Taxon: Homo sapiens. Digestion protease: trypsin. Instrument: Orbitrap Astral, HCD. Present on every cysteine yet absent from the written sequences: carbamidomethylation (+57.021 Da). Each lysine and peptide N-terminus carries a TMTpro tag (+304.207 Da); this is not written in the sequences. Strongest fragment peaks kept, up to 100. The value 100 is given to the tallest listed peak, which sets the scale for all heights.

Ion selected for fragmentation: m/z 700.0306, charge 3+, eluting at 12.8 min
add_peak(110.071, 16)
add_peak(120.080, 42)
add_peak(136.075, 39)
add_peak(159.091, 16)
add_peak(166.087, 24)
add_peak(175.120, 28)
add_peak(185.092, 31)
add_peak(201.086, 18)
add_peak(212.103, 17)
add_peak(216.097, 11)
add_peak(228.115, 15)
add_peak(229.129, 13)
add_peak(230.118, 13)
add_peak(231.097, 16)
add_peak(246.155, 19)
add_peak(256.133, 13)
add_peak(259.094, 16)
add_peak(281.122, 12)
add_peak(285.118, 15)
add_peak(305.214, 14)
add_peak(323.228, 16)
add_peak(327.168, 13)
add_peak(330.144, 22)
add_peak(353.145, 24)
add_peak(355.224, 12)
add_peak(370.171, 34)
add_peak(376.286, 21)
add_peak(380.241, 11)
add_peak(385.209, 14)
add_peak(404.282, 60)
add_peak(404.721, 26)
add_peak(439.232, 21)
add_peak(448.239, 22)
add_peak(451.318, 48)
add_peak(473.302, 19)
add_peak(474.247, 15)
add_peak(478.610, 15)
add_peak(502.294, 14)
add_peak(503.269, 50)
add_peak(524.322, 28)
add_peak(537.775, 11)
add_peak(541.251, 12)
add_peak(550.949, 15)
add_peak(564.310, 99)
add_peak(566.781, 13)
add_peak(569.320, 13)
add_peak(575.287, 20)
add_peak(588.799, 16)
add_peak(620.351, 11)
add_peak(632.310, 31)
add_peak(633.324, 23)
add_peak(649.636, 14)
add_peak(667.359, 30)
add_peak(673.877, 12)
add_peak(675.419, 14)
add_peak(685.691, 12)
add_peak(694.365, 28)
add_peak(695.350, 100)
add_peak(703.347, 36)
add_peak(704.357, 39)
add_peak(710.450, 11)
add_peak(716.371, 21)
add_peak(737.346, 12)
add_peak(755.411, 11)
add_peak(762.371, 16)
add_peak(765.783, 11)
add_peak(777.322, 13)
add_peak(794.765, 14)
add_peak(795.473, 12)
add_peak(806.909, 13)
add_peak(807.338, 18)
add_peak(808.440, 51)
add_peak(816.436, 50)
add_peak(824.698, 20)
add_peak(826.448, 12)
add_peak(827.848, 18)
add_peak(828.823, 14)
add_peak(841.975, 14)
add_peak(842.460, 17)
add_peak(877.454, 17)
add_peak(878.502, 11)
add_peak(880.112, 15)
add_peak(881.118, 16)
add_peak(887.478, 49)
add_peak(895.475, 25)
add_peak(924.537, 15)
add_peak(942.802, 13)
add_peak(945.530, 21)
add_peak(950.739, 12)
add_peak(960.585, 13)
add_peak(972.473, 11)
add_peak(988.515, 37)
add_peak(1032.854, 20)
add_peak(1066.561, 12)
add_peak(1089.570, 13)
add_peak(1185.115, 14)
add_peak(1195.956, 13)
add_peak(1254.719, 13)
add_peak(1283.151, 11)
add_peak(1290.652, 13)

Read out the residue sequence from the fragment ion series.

The precursor at m/z 700.0306, charge 3+, has a neutral mass of 2097.070 Da.

Beginning at water plus a proton (19.018), read the y ions from the C-terminus:
y1 175.120: +156.102 = R
y2 246.155: +71.035 = A
y4 503.269: +257.114 = a gap that may be A + W, or E + Q (this step gives no order)
y5 632.310: +129.041 = E
y6 703.347: +71.037 = A
y7 816.436: +113.089 = L/I
y8 887.478: +71.042 = A
y9 988.515: +101.037 = T
y10 1089.570: +101.055 = T
y12 1290.652: +201.082 = a gap that may be N + S (this step gives no order)
Subtract the last y ion from the whole peptide (MH+): 807.43 = a stretch that the mass alone does not identify

b series, read from the N-terminus, starting from a proton (1.007):
b1 404.282: +403.275 = V with the terminal +304.21
b2 564.310: +160.028 = C(+57.02)
b3 695.350: +131.040 = M
b4 808.440: +113.090 = L/I
b5 895.475: +87.035 = S

From b 895.475, y 1089.570 and the neutral mass: 114.04 = N

These steps get as far as VCMLSNTTALAE(257.114 Da)AR, leaving the gaps open. Each L may be isoleucine.

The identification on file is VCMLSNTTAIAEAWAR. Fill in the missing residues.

AW weighs 257.116, for the gap of 257.114.
Calculated mass 2097.067 Da; observed 2097.070 Da.

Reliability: firm
Identified fragments: 159.09: imm W | 175.12: y1 | 229.13: y2-17 | 246.16: y2 | 305.21: whole tag | 376.29: a1 | 385.21: internal-AIAE | 404.28: b1 | 503.27: y4 | 564.31: b2 | 632.31: y5 | 667.36: a3 | 694.37: prec-17^3 | 695.35: b3 | 703.35: y6 | 808.44: b4 | 816.44: y7 | 877.45: b5-18 | 887.48: y8 | 895.48: b5 | 988.52: y9 | 1089.57: y10 | 1290.65: y12